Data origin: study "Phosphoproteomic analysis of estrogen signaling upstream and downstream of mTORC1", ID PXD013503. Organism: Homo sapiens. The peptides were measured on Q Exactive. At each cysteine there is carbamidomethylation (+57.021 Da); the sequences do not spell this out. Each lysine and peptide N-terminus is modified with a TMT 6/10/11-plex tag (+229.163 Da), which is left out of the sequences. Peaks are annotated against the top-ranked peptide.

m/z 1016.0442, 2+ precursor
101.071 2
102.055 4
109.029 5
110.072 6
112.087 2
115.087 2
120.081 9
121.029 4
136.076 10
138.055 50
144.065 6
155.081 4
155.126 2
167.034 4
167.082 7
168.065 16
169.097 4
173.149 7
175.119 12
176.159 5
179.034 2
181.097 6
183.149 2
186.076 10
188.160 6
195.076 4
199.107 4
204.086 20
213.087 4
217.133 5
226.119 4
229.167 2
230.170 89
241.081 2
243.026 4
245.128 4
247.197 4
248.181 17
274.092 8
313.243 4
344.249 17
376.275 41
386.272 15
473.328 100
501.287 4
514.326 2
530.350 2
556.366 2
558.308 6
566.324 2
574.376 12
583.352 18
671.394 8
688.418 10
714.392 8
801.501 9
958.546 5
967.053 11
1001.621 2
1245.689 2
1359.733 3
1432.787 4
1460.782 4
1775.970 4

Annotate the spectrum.
376.275 y1 +K
473.328 y2 +P
574.376 y3 +T
688.418 y4 +N
801.501 y5 +L
1001.621 y7 +SI
386.272 b1 +R
514.326 b2 +Q
556.366 y3-H2O
671.394 y4-NH3
583.352 b3-H3PO4
714.392 b4-H3PO4
1245.689 b9-H3PO4
1359.733 b10-H3PO4
1460.782 b11-H3PO4
967.053 prec-H3PO4^2
101.071 immonium Q
112.087 immonium R-NH3
120.081 immonium F
230.170 intact tag

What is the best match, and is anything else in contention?
RQS[Phospho]MAFSILNTPK
How sure: good